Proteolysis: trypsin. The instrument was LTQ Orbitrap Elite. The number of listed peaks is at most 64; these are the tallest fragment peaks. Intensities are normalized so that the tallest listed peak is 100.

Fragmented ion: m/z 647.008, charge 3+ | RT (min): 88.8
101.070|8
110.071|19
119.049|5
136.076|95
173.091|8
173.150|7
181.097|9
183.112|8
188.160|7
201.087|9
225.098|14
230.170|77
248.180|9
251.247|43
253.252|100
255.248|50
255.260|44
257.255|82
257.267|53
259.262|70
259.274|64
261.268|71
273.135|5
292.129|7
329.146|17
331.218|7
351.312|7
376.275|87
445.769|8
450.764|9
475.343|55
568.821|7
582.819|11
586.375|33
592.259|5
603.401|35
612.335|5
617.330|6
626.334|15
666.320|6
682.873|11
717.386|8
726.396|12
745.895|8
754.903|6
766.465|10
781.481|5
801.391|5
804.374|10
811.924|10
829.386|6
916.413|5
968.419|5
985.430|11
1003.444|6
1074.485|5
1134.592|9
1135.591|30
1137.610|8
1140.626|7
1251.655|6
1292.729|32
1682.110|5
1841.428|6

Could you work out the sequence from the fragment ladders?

From precursor m/z 647.008 and charge 3+, the neutral mass comes to 1938.002 Da.

y ladder, starting at 19.018 for water plus a proton, read from the C-terminus:
y1 376.275: +357.257 = K(+229.16)
y2 475.343: +99.068 = V
y3 603.401: +128.058 = Q
y4 766.465: +163.064 = Y
From: last y ion; to: whole peptide (MH+); difference: 1172.54 = a gap of unknown composition

b ions: N-terminus first, starting mass one proton (1.007):
b2 201.087: +200.080 = tentatively A + E, order unknown
b3 329.146: +128.059 = Q
b 666.320: +337.174 = a gap of unknown composition
b 829.386: +163.066 = Y
b 916.413: +87.027 = S
b 1003.444: +87.031 = S
b 1074.485: +71.041 = A

b 1074.485 plus y 766.465 differs from the neutral mass plus two protons by 99.07 = V

Partial sequence: [200.080]Q[337.174]YSSAVYQVK[TMT6plex].

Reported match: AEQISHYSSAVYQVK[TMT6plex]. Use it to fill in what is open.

AE weighs 200.080, for the gap of 200.080.
ISH weighs 337.175, for the gap of 337.174.
The peptide's calculated mass is 1938.005 Da.

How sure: 0.99
What each peak is: 101.07 is imm(Q), 110.07 is imm(H), 136.08 is imm(Y), 173.09 is a2, 201.09 is b2, 230.17 is intact tag, 329.15 is b3, 376.28 is y1, 475.34 is y2, 586.38 is y3-NH3, 603.40 is y3, 666.32 is b6, 766.47 is y4, 801.39 is a7, 829.39 is b7, 916.41 is b8, 985.43 is b9-H2O, 1003.44 is b9, 1074.49 is b10